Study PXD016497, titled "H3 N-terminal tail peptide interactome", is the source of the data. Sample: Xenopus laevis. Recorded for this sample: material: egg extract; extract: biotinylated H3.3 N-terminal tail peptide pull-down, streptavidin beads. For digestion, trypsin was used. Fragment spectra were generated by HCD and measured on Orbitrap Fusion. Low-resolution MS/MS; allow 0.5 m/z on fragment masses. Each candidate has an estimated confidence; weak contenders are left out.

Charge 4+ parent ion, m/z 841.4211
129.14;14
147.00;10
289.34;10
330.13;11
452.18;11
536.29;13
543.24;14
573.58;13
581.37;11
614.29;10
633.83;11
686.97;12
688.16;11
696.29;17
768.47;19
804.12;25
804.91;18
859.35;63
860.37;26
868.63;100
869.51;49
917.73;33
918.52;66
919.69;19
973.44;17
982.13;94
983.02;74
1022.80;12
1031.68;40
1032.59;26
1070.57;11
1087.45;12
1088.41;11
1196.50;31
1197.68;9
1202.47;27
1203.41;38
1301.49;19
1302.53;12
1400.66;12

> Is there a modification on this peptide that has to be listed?
None.

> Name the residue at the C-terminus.
The residue is lysine (K).

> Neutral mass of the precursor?
Taking the proton mass 1.00728 off the m/z and then multiplying by 4 gives 3361.655 Da.

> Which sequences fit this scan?
RGLPQLGTLGAGNHYAEVQVVDDIYDEYAAK
Reliability: confident
Alternatives: -

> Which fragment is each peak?
a1 or y1-H2O 129.14
y1 147.00
y3 289.34
y4 452.18
b16^3+ 536.29
y5 581.37
b14^2+ 686.97
y6 696.29
b15^2+ 768.47
b16^2+ 804.12
y7 859.35
y7 iso1 860.37
b17^2+ 868.63
b18^2+ 917.73
b19-NH3^2+ or b19-H2O^2+ 973.44
b19^2+ 982.13
b20-H2O^2+ 1022.80
b20^2+ 1031.68
y9-NH3 1070.57
y9 1087.45
b23^2+ 1196.50
y10 1202.47
y11 1301.49
y11 iso1 1302.53
y12 1400.66

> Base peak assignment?
The peak at m/z 868.63 is assigned to b17^2+, which represents the first 17 residues (RGLPQLGTLGAGNHYAE), charge 2+.

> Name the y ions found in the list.
y1, y3, y4, y5, y6, y7, y9, y10, y11 and y12.

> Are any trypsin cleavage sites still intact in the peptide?
Yes: after R1 (1 in all).